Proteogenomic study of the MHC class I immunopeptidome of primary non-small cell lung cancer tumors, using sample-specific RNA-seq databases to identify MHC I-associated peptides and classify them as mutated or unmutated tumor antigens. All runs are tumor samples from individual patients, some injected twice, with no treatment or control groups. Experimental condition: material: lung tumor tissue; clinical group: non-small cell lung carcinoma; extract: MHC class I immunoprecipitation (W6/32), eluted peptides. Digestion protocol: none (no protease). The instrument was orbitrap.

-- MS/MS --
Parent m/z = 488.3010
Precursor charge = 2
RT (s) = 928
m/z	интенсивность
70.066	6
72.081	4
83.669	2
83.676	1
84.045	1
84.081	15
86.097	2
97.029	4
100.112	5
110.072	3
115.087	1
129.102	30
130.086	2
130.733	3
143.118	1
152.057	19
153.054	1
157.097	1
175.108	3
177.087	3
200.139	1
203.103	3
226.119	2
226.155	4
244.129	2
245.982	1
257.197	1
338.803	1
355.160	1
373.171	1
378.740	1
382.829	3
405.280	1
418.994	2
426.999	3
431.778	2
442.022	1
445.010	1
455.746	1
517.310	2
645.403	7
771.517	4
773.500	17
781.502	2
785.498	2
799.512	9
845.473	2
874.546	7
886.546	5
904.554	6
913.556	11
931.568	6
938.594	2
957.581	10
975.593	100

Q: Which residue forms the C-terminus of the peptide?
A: Alanine [A].

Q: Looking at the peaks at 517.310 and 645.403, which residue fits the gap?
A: The match is lysine (K): gap 128.093, residue mass 128.095.

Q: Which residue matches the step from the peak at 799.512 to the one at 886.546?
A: Measured gap 87.034 versus residue mass 87.032: a match to serine (S).

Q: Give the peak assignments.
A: y2 at 177.087; y5 at 517.310; y6 at 645.403; y7 at 773.500; y8 at 874.546; b2 at 203.103; b7 at 799.512; b8 at 886.546; y7-17^2 at 378.740; b7-18 at 781.502; a2 at 175.108; a7 at 771.517; parent at 975.593; imm K-17 at 84.081; imm L/I at 86.097

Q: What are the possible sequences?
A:
- TTKKRAISA | 99%

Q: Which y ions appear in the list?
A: y2, y5, y6, y7 and y8.

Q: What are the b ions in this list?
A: b2, b7 and b8.

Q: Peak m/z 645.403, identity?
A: m/z 645.403 corresponds to y6, i.e. the last 6 residues (KRAISA), charge 1+.

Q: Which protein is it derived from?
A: Testis-specific Y-encoded-like protein 4 (TSPYL4, Q9UJ04), residues 153 to 161.